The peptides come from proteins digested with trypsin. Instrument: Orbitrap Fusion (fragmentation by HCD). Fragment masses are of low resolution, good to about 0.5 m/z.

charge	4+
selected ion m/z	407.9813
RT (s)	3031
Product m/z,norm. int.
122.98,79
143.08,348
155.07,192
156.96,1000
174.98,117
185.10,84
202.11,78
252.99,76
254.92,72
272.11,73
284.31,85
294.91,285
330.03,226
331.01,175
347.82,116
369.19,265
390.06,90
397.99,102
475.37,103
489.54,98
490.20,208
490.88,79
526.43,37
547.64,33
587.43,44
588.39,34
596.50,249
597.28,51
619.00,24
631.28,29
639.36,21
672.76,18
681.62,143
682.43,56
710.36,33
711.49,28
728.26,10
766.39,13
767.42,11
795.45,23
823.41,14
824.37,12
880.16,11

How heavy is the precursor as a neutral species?
1627.896 Da = 4 × (m/z − 1.00728).

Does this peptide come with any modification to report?
The answer is no.

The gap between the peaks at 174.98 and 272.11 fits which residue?
Gap 97.13: proline (P), residue mass 97.05.

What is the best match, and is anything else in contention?
GIPGLPDGRFHLPPR
Conf.: very strong, 99%

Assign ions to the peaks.
a(2) 143.08 | y(1)-H2O 156.96 | y(1) 174.98 | y(3)++ 185.10 | y(2) 272.11 | y(3) 369.19 | y(10)+++ 397.99 | y(8)++ 490.20 | y(9)++ 547.64 | y(10)-H2O++ 587.43 | y(10)++ 596.50 | y(12)++ 681.62 | y(6) 766.39

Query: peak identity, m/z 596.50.
The signal at m/z 596.50 is annotated y(10)++: the last 10 residues (PDGRFHLPPR), charge 2+.